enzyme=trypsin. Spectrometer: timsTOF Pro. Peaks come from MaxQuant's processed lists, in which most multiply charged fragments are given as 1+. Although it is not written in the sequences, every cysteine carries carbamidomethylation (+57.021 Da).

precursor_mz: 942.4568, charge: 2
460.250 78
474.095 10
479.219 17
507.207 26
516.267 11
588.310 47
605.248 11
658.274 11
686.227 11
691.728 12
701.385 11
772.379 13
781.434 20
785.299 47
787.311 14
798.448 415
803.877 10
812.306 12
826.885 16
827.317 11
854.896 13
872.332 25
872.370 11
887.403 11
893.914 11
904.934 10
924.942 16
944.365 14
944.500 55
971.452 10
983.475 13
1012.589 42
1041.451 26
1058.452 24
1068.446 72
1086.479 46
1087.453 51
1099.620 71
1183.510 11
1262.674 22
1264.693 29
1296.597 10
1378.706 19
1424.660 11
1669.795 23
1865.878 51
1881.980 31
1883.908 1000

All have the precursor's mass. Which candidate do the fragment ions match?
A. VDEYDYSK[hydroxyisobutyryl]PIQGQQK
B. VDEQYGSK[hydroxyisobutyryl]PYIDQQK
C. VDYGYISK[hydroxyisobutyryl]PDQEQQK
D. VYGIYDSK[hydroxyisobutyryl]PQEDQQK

Final answer: A, VDEYDYSK[hydroxyisobutyryl]PIQGQQK. Totals of matched b and y ions: 15 for A, 1 for B, 1 for C and 0 for D.

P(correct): 0.90
Identified fragments:
y4 460.250
y5 588.310
y6 701.385
y7 798.448
y8 1012.589
y9 1099.620
y10 1262.674
y13 1669.795
b4 507.207
b6 785.299
b7 872.332
b8 1086.479
b9 1183.510
b10 1296.597
b11 1424.660
y7-NH3 781.434
y13-NH3++ 826.885
b8-H2O 1068.446
p 1883.908